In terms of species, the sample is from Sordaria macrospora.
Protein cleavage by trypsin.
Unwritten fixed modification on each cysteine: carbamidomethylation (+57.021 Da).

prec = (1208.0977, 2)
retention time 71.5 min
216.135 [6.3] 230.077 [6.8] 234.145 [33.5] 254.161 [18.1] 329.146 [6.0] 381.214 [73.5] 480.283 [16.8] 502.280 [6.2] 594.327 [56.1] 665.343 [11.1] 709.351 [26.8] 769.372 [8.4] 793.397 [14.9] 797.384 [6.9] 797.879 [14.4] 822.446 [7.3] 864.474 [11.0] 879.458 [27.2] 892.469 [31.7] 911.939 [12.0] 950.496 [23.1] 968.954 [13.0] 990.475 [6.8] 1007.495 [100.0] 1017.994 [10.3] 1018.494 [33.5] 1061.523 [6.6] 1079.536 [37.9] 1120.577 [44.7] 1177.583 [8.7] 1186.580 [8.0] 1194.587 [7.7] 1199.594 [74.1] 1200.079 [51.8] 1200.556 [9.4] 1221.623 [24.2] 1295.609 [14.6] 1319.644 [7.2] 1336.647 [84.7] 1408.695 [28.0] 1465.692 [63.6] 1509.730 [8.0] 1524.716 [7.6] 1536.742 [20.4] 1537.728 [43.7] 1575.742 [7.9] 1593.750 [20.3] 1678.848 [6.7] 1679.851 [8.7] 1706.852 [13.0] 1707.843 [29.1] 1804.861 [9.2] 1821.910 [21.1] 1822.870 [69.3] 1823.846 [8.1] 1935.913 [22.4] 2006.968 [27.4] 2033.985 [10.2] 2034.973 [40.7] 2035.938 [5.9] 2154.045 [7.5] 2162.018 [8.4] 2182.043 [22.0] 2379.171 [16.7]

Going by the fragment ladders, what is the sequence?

With a charge of 2+, the precursor at m/z 1208.0977 amounts to 2414.181 Da as a neutral molecule.

y ladder from the C-terminus, baseline water + proton = 19.018:
y2 234.145: +215.127 = tentatively K + S, order unknown
y3 381.214: +147.069 = F
y4 480.283: +99.069 = V
y5 594.327: +114.044 = N
y6 709.351: +115.024 = D
y7 822.446: +113.095 = L/I
y8 879.458: +57.012 = G
y9 950.496: +71.038 = A
y10 1079.536: +129.040 = E
y12 1295.609: +216.073 = tentatively D + T, or E + S, order unknown
y13 1408.695: +113.086 = L/I
y ion 2162.018: +753.323 = a stretch that the mass alone does not identify
Last y -> MH+ (whole peptide): 253.17 = tentatively P + R, order unknown

Starting from a proton (1.007), the b series reads from the N-terminus:
b2 254.161: +253.154 = tentatively P + R, order unknown
b4 502.280: +248.119 = tentatively F + T, order unknown
b5 665.343: +163.063 = Y
b6 793.397: +128.054 = Q
b7 892.469: +99.072 = V
b8 1007.495: +115.026 = D
b9 1120.577: +113.082 = L/I
b10 1221.623: +101.046 = T
b11 1336.647: +115.024 = D
b12 1465.692: +129.045 = E
b13 1536.742: +71.050 = A
b14 1593.750: +57.008 = G
b15 1706.852: +113.102 = L/I
b17 1935.913: +229.061 = tentatively D + N, order unknown
b18 2034.973: +99.060 = V
b19 2182.043: +147.070 = F
MH+ - H2O - last b ion: 215.13 = tentatively K + S, order unknown

The steps fix (253.154 Da)(248.119 Da)YQVDLTDEAGLDNVF(215.127 Da), where a mass stands for residues that they leave open. I and L are not distinguished.

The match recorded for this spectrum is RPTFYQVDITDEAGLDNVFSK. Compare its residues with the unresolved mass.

The gap of 253.154 is RP, calculated 253.154.
The gap of 248.119 is TF, calculated 248.116.
The gap of 215.127 is SK, calculated 215.127.
Total: 2414.175 Da calculated, 2414.181 Da from the precursor.

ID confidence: 99%
What each peak is: 216.135 is y2-18 | 230.077 is int. DN | 234.145 is y2 | 254.161 is b2 | 329.146 is int. DNV | 381.214 is y3 | 480.283 is y4 | 502.280 is b4 | 594.327 is y5 | 665.343 is b5 | 709.351 is y6 | 793.397 is b6 | 797.384 is b14^2+ | 822.446 is y7 | 864.474 is a7 | 879.458 is y8 | 892.469 is b7 | 950.496 is y9 | 990.475 is b8-17 | 1007.495 is b8 | 1017.994 is b18^2+ | 1061.523 is y10-18 | 1079.536 is y10 | 1120.577 is b9 | 1199.594 is prec-17^2+ | 1221.623 is b10 | 1295.609 is y12 | 1319.644 is b11-17 | 1336.647 is b11 | 1408.695 is y13 | 1465.692 is b12 | 1536.742 is b13 | 1575.742 is b14-18 | 1593.750 is b14 | 1678.848 is a15 | 1679.851 is a15 isotope | 1706.852 is b15 | 1804.861 is b16-17 | 1935.913 is b17 | 2034.973 is b18 | 2154.045 is a19 | 2162.018 is y19 | 2182.043 is b19